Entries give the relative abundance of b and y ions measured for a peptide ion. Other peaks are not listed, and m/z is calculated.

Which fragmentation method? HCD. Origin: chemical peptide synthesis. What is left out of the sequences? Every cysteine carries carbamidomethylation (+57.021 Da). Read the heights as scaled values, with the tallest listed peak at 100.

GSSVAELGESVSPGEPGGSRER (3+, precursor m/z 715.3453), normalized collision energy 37
145.061   6 = b2+ / 175.119   29 = y1+
232.093   7 = b3+ / 304.162   8 = y2+
331.161   6 = b4+ / 379.699   53 = y7++
402.198   3 = b5+ / 444.220   4 = y8++
460.263   2 = y3+ / 472.731   2 = y9++
521.257   50 = y10++ / 531.241   3 = b6+
564.773   40 = y11++ / 604.316   3 = y5+
614.307   14 = y12++ / 644.325   5 = b7+
657.823   45 = y13++ / 661.338   3 = y6+
701.346   1 = b8+ / 722.345   16 = y14++
750.856   100 = y15++ / 758.390   46 = y7+
807.398   58 = y16++ / 871.919   36 = y17++
887.433   2 = y8+ / 907.437   60 = y18++
944.454   4 = y9+ / 956.972   6 = y19++
1000.488   6 = y20++ / 1041.507   15 = y10+
1128.539   9 = y11+

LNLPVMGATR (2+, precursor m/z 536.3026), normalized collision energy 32
175.119   5 = y1+ / 228.134   70 = b2+
276.167   1 = y2+ / 341.218   6 = b3+
366.197   18 = y7++ / 404.225   7 = y4+
422.739   5 = y8++ / 535.266   16 = y5+
634.334   12 = y6+ / 731.387   100 = y7+
844.471   14 = y8+ / 958.514   5 = y9+

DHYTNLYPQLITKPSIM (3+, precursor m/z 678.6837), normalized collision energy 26
150.058   33 = y1+ / 253.093   7 = b2+
263.142   9 = y2+ / 372.669   3 = b6++
416.156   4 = b3+ / 447.227   15 = y4+
454.201   3 = b7++ / 502.727   2 = b8++
515.802   1 = y9++ / 517.204   2 = b4+
564.328   100 = y10++ / 566.757   6 = b9++
575.322   8 = y5+ / 623.299   9 = b10++
631.247   8 = b5+ / 645.860   3 = y11++
676.370   23 = y6+ / 744.331   46 = b6+
789.454   22 = y7+ / 886.454   7 = b15++
902.538   18 = y8+ / 907.394   58 = b7+
942.996   4 = b16++ / 1030.597   2 = y9+
1127.649   16 = y10+ / 1132.506   5 = b9+
1245.590   2 = b10+

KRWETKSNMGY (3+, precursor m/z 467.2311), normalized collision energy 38
182.081   100 = y1+ / 239.103   35 = y2+
285.203   8 = b2+ / 415.238   7 = b6++
458.754   6 = b7++ / 515.775   13 = b8++
581.295   3 = b9++ / 600.325   14 = b4+
609.806   4 = b10++ / 699.313   2 = y6+
701.373   18 = b5+ / 800.361   2 = y7+
829.468   6 = b6+ / 916.500   2 = b7+
1030.543   2 = b8+

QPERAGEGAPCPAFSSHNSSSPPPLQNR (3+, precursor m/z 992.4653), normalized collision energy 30
175.119   9 = y1+ / 226.119   3 = b2+
289.162   8 = y2+ / 362.709   3 = y6++
411.235   6 = y7++ / 417.220   4 = y3+
530.305   4 = y4+ / 627.357   13 = y5+
667.334   11 = y12++ / 710.850   3 = y13++
724.410   24 = y6+ / 754.366   4 = y14++
768.363   9 = b7+ / 821.463   100 = y7+
825.385   4 = b8+ / 890.397   4 = b17++
896.422   19 = b9+ / 908.495   25 = y8+
911.945   9 = y17++ / 947.418   9 = b18++
990.935   5 = b19++ / 991.961   4 = y18++
993.475   57 = b10+ / 995.527   21 = y9+
1034.451   4 = b20++ / 1040.487   10 = y19++
1077.967   3 = b21++ / 1082.559   40 = y10+
1126.493   6 = b22++ / 1153.505   14 = b11+
1196.602   43 = y11+ / 1321.595   6 = b13+
1333.661   13 = y12+ / 1420.693   7 = y13+
1468.664   4 = b14+ / 1507.725   9 = y14+
1555.696   4 = b15+ / 1642.728   7 = b16+
1654.793   4 = y15+

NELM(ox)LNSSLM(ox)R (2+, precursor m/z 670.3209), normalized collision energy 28
175.119   15 = y1+ / 244.093   100 = b2+
322.154   12 = y2+ / 357.177   72 = b3+
418.718   1 = y7++ / 435.238   9 = y3+
492.236   11 = y8++ / 504.212   41 = b4+
522.270   22 = y4+ / 548.778   33 = y9++
609.302   49 = y5+ / 613.299   3 = y10++
617.296   10 = b5+ / 723.345   87 = y6+
731.339   3 = b6+ / 836.429   96 = y7+
905.403   1 = b8+ / 983.465   67 = y8+
1096.549   30 = y9+ / 1165.523   1 = b10+
1225.592   1 = y10+

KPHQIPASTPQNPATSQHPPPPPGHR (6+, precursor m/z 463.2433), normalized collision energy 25
156.593   1 = y2++ / 175.119   5 = y1+
182.111   1 = b3++ / 226.155   11 = b2+
233.630   1 = y4++ / 246.140   7 = b4++
282.156   4 = y5++ / 285.493   8 = y8+++
302.682   21 = b5++ / 312.178   1 = y2+
330.682   15 = y6++ / 331.179   5 = y9+++
351.208   5 = b6++ / 353.198   1 = b10+++
363.214   3 = b3+ / 369.199   12 = y3+
379.209   22 = y7++ / 386.727   8 = b7++
395.884   2 = b11+++ / 402.876   2 = y11+++
427.735   65 = y8++ / 430.243   8 = b8++
433.898   5 = b12+++ / 436.558   6 = y12+++
460.237   2 = y13+++ / 466.249   64 = b13+++
466.252   64 = y4+ / 480.767   32 = b9++
491.272   15 = b4+ / 492.588   100 = y14+++
496.265   5 = y9++ / 529.293   5 = b10++
530.603   6 = y15+++ / 560.294   2 = y10++
563.305   21 = y5+ / 593.322   22 = b11++
595.308   1 = b17+++ / 603.810   10 = y11++
604.357   21 = b5+ / 605.640   1 = y17+++
640.994   1 = b18+++ / 650.344   9 = b12++
654.334   26 = y12++ / 660.358   14 = y6+
689.852   20 = y13++ / 738.379   14 = y14++
757.410   15 = y7+ / 772.446   4 = b7+
795.400   1 = y15++ / 854.463   19 = y8+
859.478   3 = b8+ / 960.526   14 = b9+

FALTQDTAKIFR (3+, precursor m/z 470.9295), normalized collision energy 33
175.119   29 = y1+ / 219.113   54 = b2+
282.187   6 = y4++ / 322.187   18 = y2+
332.197   3 = b3+ / 368.229   7 = y6++
425.743   7 = y7++ / 435.271   16 = y3+
489.772   32 = y8++ / 540.296   100 = y9++
561.303   3 = b5+ / 563.366   13 = y4+
596.838   63 = y10++ / 632.356   30 = y11++
634.404   13 = y5+ / 735.451   11 = y6+
850.478   36 = y7+ / 978.537   15 = y8+
1079.584   7 = y9+

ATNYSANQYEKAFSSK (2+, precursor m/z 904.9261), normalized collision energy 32
147.113   36 = y1+ / 173.092   23 = b2+
234.145   61 = y2+ / 287.135   90 = b3+
321.177   100 = y3+ / 450.198   26 = b4+
468.245   70 = y4+ / 537.230   14 = b5+
539.282   74 = y5+ / 544.275   2 = y9++
601.296   10 = y10++ / 608.267   9 = b6+
636.815   11 = y11++ / 667.377   67 = y6+
671.307   5 = b12++ / 680.331   24 = y12++
722.310   9 = b7+ / 744.841   2 = b13++
761.862   26 = y13++ / 788.357   6 = b14++
796.420   43 = y7+ / 818.884   28 = y14++
850.369   11 = b8+ / 869.408   12 = y15++
959.483   61 = y8+ / 1013.432   6 = b9+
1087.542   25 = y9+ / 1142.475   4 = b10+
1201.585   57 = y10+ / 1270.570   2 = b11+
1272.622   58 = y11+ / 1341.607   21 = b12+
1359.654   95 = y12+ / 1488.675   8 = b13+
1522.717   18 = y13+ / 1575.707   3 = b14+
1636.760   6 = y14+

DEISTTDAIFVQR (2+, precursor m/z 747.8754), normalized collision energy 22
175.119   12 = y1+ / 245.077   100 = b2+
303.178   28 = y2+ / 358.161   68 = b3+
402.246   28 = y3+ / 445.193   26 = b4+
525.783   3 = y9++ / 546.241   4 = b5+
549.314   83 = y4+ / 569.299   4 = y10++
625.841   36 = y11++ / 647.288   5 = b6+
662.398   29 = y5+ / 690.362   2 = y12++
733.436   25 = y6+ / 762.315   7 = b7+
833.352   17 = b8+ / 848.462   46 = y7+
946.436   17 = b9+ / 949.510   52 = y8+
1050.558   38 = y9+ / 1093.505   5 = b10+
1137.590   88 = y10+ / 1192.573   3 = b11+
1250.674   6 = y11+

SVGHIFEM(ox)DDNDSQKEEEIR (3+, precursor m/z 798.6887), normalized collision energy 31
175.119   32 = y1+ / 187.108   13 = b2+
244.129   3 = b3+ / 288.203   79 = y2+
381.188   100 = b4+ / 402.217   13 = y6++
417.246   21 = y3+ / 494.272   58 = b5+
509.762   30 = y8++ / 516.726   2 = b9++
546.288   35 = y4+ / 567.275   9 = y9++
574.240   2 = b10++ / 624.297   28 = y10++
641.341   18 = b6+ / 675.331   77 = y5+
681.810   23 = y11++ / 688.775   4 = b12++
739.324   13 = y12++ / 770.383   19 = b7+
803.426   52 = y6+ / 812.841   15 = y13++
877.363   21 = y14++ / 917.419   5 = b8+
924.889   4 = b16++ / 931.484   18 = y7+
950.897   60 = y15++ / 989.410   2 = b17++
1007.439   30 = y16++ / 1018.516   28 = y8+
1032.446   6 = b9+ / 1053.932   3 = b18++
1075.968   3 = y17++ / 1104.479   9 = y18++
1133.543   11 = y9+ / 1147.472   7 = b10+
1247.586   11 = y10+ / 1261.515   3 = b11+
1362.613   7 = y11+ / 1376.542   5 = b12+
1463.574   2 = b13+ / 1477.640   7 = y12+
1591.633   2 = b14+